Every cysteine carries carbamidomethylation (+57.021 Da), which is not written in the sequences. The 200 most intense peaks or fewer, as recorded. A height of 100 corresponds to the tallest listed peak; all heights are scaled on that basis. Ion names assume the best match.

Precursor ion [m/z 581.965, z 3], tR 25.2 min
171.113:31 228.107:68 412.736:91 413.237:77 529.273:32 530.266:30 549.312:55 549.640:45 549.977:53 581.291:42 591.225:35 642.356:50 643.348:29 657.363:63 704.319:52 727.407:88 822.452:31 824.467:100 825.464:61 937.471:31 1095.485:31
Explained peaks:
727.407  y6
824.467  y7
412.736  y7^2
529.273  b5
642.356  b6
822.452  b8-H3PO4
549.312  precursor-H3PO4^3
413.237  y7^2 13C
825.464  y7 13C
Peptide: SRTPSLPT(ph)PPTREPK
How sure: 0.90
Molecular formula: C72H123N22O26P | Monoisotopic mass: 1742.8716 Da | Explained intensity: 53% | Backbone bonds with an ion: 4 of 14 | Source protein: Microtubule-associated protein tau (MAPT, P10636) | Taxon: Homo sapiens | Stretches of unproven order: S1-S5, P7-T8, P10-K15

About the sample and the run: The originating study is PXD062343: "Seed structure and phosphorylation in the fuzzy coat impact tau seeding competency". Sample organism: Homo sapiens. Proteins were cut into peptides with trypsin. Fragmentation by HCD; spectra measured on Orbitrap Exploris 480.